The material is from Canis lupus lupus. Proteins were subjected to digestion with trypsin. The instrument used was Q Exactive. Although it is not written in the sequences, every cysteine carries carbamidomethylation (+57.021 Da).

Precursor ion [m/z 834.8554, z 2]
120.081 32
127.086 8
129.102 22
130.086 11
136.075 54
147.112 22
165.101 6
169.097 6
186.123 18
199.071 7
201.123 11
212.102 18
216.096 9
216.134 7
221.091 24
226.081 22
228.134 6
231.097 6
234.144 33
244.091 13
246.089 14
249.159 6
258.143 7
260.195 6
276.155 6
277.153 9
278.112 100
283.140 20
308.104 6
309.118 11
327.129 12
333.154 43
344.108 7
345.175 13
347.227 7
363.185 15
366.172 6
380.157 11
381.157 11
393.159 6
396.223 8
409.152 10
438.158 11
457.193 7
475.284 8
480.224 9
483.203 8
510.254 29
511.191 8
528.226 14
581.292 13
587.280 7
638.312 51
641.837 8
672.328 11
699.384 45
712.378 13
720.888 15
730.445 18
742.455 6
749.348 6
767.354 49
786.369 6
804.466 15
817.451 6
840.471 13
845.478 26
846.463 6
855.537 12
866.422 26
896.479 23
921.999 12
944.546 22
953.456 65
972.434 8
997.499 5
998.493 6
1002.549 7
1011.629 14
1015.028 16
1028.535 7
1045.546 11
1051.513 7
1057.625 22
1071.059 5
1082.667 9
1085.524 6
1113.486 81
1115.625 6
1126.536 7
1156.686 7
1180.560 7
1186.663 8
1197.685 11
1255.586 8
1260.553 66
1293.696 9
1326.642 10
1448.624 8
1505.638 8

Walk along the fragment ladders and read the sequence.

Precursor m/z = 834.8554, charge = 2+, neutral mass = 1667.696 Da.

y series from the C-terminal end, starting value H2O + H+ (19.018):
y1 147.112: +128.094 = K
y2 234.144: +87.032 = S
y3 363.185: +129.041 = E
y4 510.254: +147.069 = F
y5 581.292: +71.038 = A
y6 638.312: +57.020 = G
y7 767.354: +129.042 = E
y8 866.422: +99.068 = V
y9 953.456: +87.034 = S
y10 1113.486: +160.030 = C(+57.02)
y11 1260.553: +147.067 = F
y13 1448.624: +188.071 = tentatively G + M, or S + T, order unknown
y14 1505.638: +57.014 = G
How far from the last y ion to MH+? 163.07 = Y

In the b series, reading runs from the N-terminus and begins at a proton (1.007):
b2 221.091: +220.084 = tentatively G + Y, order unknown
b3 278.112: +57.021 = G
b4 409.152: +131.040 = M

This spectrum was matched to YGGMFCSVEGAFESK, which has a computed mass of 1667.696 Da.

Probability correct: 0.99
Explained peaks: 120.081 [F immonium]; 129.102 [y1-H2O]; 130.086 [y1-NH3]; 136.075 [Y immonium]; 147.112 [y1]; 216.134 [y2-H2O]; 221.091 [b2]; 234.144 [y2]; 246.089 [internal GGM]; 278.112 [b3]; 308.104 [internal FC]; 345.175 [y3-H2O]; 363.185 [y3]; 381.157 [a4]; 393.159 [internal GGMF]; 409.152 [b4]; 510.254 [y4]; 581.292 [y5]; 638.312 [y6]; 749.348 [y7-H2O]; 767.354 [y7]; 866.422 [y8]; 953.456 [y9]; 1113.486 [y10]; 1260.553 [y11]; 1448.624 [y13]; 1505.638 [y14]